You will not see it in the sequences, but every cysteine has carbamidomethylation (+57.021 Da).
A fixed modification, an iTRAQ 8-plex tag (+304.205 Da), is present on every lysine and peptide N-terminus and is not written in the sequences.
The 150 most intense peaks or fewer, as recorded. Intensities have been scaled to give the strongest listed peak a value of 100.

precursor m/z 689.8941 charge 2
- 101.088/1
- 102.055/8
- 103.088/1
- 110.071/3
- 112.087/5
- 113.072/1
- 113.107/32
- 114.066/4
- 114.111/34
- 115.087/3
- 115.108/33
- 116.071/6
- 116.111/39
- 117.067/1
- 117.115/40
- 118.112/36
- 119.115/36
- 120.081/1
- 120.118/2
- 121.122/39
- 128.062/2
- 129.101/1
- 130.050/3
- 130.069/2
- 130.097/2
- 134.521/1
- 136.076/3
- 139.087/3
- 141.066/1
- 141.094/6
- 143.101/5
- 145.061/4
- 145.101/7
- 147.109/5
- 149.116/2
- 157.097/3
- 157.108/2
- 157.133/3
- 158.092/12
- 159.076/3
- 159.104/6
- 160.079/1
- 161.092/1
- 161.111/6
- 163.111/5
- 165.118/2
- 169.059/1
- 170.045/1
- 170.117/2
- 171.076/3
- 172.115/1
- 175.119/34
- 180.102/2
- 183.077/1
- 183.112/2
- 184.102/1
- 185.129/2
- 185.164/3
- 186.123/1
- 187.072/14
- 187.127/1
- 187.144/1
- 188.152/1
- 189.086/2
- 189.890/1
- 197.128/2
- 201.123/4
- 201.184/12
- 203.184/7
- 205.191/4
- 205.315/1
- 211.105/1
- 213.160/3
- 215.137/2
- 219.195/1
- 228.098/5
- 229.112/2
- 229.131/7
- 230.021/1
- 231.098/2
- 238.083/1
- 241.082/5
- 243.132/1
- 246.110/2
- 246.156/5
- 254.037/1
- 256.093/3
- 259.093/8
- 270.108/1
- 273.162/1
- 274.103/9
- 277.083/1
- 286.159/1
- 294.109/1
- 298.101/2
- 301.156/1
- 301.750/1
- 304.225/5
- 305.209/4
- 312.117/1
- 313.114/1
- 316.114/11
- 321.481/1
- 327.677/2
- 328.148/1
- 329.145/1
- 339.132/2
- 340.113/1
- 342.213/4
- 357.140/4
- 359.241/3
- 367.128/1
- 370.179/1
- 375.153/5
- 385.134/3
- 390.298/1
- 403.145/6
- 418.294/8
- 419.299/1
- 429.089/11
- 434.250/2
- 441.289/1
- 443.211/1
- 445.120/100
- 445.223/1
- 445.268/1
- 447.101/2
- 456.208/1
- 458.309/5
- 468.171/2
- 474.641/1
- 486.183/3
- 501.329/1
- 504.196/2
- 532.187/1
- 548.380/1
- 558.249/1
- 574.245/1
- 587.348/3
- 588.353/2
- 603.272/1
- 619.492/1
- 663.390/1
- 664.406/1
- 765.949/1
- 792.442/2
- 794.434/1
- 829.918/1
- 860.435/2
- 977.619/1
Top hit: ITSGEEVLAR
Match probability: 99%
Calculated mass: 1377.7770 Da
Error: -2.5 ppm
Intensity explained: 49%
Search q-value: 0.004
From protein: Oxysterol-binding protein (Osbpl5, A0A8I5ZYG1)
Precursor neutral mass: 1377.774 Da
Order not fixed by the main ion series: T2-E5
Annotation: {"175.12": "y1", "246.16": "y2", "359.24": "y3", "458.31": "y4", "587.35": "y5", "418.29": "b1", "792.44": "b5", "157.11": "y1-H2O", "158.09": "y1-NH3", "229.13": "y2-NH3", "342.21": "y3-NH3", "390.30": "a1", "102.06": "imm. E", "112.09": "imm. R-NH3", "305.21": "cleaved tag", "113.11": "reporter ion", "114.11": "reporter ion", "115.11": "reporter ion", "116.11": "reporter ion", "117.12": "reporter ion", "118.11": "reporter ion", "119.12": "reporter ion", "120.12": "reporter ion", "121.12": "reporter ion", "419.30": "b1 isotope", "588.35": "y5 isotope"}

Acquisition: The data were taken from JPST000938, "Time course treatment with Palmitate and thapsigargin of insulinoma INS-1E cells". Sample source (organism): Rattus rattus. Experimental condition: material: INS-1E insulinoma cells; strain: INS-1E. For digestion, trypsin was used. Mass spectrometer: LTQ Orbitrap Velos. Fragmentation method: HCD.